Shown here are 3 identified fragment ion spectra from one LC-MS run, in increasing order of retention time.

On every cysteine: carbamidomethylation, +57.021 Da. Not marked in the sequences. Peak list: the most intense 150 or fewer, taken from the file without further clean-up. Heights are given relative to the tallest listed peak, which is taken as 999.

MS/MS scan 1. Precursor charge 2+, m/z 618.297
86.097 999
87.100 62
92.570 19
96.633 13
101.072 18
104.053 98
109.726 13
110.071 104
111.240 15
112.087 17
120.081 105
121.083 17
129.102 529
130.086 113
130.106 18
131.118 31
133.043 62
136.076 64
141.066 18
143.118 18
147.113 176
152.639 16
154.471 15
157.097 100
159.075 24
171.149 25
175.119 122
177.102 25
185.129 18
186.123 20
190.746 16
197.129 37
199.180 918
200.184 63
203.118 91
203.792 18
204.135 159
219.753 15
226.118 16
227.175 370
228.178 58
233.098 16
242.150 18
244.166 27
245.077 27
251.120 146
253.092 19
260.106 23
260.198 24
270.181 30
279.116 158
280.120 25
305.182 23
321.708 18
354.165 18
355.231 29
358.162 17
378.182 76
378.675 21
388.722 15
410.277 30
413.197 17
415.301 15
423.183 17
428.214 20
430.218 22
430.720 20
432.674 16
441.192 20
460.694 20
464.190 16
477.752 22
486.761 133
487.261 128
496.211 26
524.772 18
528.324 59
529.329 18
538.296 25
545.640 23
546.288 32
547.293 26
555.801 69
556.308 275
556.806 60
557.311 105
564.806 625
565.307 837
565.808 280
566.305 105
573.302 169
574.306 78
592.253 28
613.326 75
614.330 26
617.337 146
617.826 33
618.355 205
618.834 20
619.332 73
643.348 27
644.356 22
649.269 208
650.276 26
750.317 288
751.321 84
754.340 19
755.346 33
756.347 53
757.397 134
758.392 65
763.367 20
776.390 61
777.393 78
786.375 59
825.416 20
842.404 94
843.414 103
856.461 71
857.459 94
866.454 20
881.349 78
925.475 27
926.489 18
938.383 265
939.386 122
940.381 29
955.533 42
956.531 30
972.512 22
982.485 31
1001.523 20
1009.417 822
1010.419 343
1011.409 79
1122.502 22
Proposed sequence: LIAGMTGQCER
Probability: 0.99
Monoisotopic mass: 1234.5798 Da
Share of listed intensity explained: 41%
Bonds covered: 9 of 10
Peaks accounted for:
immonium L/I 86.097
immonium L/I 13C 87.100
immonium Q 101.072
immonium M 104.053
immonium R-NH3 112.087
immonium C(cam) 133.043
int TG-H2O 141.066
int TG 159.075
y1 175.119
int IA 185.129
a2 199.180
a2 13C 200.184
b2 227.175
b2 13C 228.178
int IAG 242.150
int AGM 260.106
b4 355.231
y7-NH3^2 432.674
y8-H2O^2 460.694
y3 464.190
y9-H2O^2 496.211
y4 592.253
y5 649.269
y5 13C 650.276
y6 750.317
y6 13C 751.321
y7 881.349
y8 938.383
y8 13C 939.386
y8 13C2 940.381
y9 1009.417
y9 13C 1010.419
y10 1122.502
Likely interfering peptide: FMVVNDAGRPK (2+, m/z 617.32): y1 147.113, y2 244.166, b2 279.116, b3 378.182, y5 528.324, y6 643.348, y7 757.397, y8 856.461, y9 955.533

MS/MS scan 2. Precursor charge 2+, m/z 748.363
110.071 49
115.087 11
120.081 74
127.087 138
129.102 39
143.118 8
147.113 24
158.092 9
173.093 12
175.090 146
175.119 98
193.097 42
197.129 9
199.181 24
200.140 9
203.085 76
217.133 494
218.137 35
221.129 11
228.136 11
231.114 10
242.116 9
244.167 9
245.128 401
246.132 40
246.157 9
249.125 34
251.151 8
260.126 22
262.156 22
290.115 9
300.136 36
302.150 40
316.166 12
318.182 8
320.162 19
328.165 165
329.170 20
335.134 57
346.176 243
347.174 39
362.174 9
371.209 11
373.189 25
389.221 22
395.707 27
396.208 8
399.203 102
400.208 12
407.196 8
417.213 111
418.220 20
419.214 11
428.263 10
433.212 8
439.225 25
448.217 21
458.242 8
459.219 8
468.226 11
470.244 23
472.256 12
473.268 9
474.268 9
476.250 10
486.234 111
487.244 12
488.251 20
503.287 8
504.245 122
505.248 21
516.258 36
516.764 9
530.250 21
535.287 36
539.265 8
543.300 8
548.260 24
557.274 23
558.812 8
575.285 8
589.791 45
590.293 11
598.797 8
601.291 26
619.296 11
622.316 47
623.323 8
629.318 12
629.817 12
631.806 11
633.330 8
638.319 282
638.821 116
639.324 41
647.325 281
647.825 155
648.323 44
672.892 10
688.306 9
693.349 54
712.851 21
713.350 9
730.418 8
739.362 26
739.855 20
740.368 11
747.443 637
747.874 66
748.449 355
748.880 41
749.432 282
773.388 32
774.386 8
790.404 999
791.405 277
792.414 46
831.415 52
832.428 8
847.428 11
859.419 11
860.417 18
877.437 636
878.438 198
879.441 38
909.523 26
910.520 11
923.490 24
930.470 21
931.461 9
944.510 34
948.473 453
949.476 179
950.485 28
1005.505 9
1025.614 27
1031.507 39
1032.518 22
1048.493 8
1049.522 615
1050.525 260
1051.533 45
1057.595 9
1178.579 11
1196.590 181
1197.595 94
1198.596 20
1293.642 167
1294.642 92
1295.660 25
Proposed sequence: AMPFTASPASSTTAR
Probability: 0.99
Monoisotopic mass: 1494.7137 Da
Share of listed intensity explained: 74%
Bonds covered: 12 of 14
Peaks accounted for:
immonium F 120.081
y1-NH3 158.092
int TA 173.093
a2 175.090
y1 175.119
b2 203.085
int PF-CO 217.133
int PF-CO 13C 218.137
int FT-CO 221.129
int FT-H2O 231.114
int TAS-H2O 242.116
int PF 245.128
int PF 13C 246.132
y2 246.157
int FT 249.125
int TAS 260.126
b3 300.136
int FTA-H2O 302.150
int FTA 320.162
int PFT-H2O 328.165
int PFT-H2O 13C 329.170
int PFT 346.176
y8^2 395.707
y8^2 13C 396.208
int FTAS 407.196
int PFTA 417.213
int PFTA 13C 418.220
y9^2 439.225
int PFTAS 504.245
int PFTAS 13C 505.248
y11-H2O^2 516.258
y11-H2O^2 13C 516.764
y5 535.287
y12-H2O^2 589.791
y12-H2O^2 13C 590.293
y12^2 598.797
b6 619.296
y6 622.316
y6 13C 623.323
y13-H2O^2 638.319
y13-H2O^2 13C 638.821
y13-H2O^2 13C2 639.324
y13^2 647.325
y13^2 13C 647.825
y13^2 13C2 648.323
b7-H2O 688.306
y7 693.349
y14^2 712.851
y14^2 13C 713.350
p-H2O^2 739.362
p-NH3^2 739.855
y8 790.404
y8 13C 791.405
y8 13C2 792.414
y9-H2O 859.419
y9-NH3 860.417
y9 877.437
y9 13C 878.438
y9 13C2 879.441
y10-H2O 930.470
y10 948.473
y10 13C 949.476
y10 13C2 950.485
y11-H2O 1031.507
y11-H2O 13C 1032.518
y11 1049.522
y11 13C 1050.525
y11 13C2 1051.533
y12-H2O 1178.579
y12 1196.590
y12 13C 1197.595
y12 13C2 1198.596
y13 1293.642
y13 13C 1294.642

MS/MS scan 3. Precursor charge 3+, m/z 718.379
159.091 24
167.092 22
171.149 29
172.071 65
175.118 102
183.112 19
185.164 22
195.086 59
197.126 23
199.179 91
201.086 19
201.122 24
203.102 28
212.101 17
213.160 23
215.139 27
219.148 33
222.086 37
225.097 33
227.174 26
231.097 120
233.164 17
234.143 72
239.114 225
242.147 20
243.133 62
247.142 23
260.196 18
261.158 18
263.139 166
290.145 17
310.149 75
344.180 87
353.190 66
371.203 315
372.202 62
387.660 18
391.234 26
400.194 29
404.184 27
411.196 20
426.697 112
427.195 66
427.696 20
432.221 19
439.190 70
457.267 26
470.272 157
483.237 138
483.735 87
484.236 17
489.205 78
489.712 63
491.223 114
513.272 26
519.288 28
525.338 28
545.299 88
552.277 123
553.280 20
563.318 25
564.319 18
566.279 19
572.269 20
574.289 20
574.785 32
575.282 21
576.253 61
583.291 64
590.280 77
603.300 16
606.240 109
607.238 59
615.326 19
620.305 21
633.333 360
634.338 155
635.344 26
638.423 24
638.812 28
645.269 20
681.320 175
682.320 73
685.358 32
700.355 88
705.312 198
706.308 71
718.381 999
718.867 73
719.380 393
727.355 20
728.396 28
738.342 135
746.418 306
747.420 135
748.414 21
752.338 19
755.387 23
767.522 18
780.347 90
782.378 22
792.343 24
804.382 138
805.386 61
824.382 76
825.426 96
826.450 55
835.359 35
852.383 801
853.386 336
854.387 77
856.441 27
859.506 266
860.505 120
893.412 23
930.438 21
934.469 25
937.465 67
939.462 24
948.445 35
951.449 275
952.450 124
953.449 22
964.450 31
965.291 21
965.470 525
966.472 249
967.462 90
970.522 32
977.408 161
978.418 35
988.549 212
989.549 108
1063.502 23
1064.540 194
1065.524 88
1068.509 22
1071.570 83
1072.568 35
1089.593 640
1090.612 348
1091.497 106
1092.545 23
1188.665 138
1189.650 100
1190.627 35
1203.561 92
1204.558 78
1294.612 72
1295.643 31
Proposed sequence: THAELEGNLVTELIYVHSK
Probability: 0.99
Monoisotopic mass: 2152.1164 Da
Share of listed intensity explained: 65%
Bonds covered: 16 of 18
Peaks accounted for:
int GN 172.071
int VT-H2O 183.112
int LV-CO 185.164
int LI-CO 199.179
int AE 201.086
int VT 201.122
int TE-CO 203.102
int LV 213.160
int EL-CO 215.139
int HS 225.097
int LI 227.174
int TE 231.097
y2 234.143
b2 239.114
int EL 243.133
int YV 263.139
b3 310.149
int TEL 344.180
y3-H2O 353.190
y3 371.203
y3 13C 372.202
a4 411.196
b8^2 426.697
b8^2 13C 427.195
b8^2 13C2 427.696
b4 439.190
int TELI 457.267
y4 470.272
b9^2 483.237
b9^2 13C 483.735
b9^2 13C2 484.236
y9^2 545.299
b5 552.277
b5 13C 553.280
b11-H2O^2 574.289
b11-NH3^2 574.785
b11-NH3^2 13C 575.282
b11^2 583.291
y5-H2O 615.326
y5 633.333
y5 13C 634.338
y5 13C2 635.344
b12-H2O^2 638.812
b6 681.320
b6 13C 682.320
p^3 718.381
b7 738.342
y6 746.418
y6 13C 747.420
b8-NH3 835.359
b8 852.383
b8 13C 853.386
b8 13C2 854.387
y7 859.506
y7 13C 860.505
b9-NH3 948.445
b9 965.470
b9 13C 966.472
y8-H2O 970.522
y8 988.549
y8 13C 989.549
b10 1064.540
y9-H2O 1071.570
y9-H2O 13C 1072.568
y9 1089.593
y10 1188.665
b12 1294.612

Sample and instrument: The material is from Homo sapiens. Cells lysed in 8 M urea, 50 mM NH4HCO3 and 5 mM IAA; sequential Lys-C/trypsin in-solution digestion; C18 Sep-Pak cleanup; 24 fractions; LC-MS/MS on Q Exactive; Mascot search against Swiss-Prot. Ions fragmented via HCD.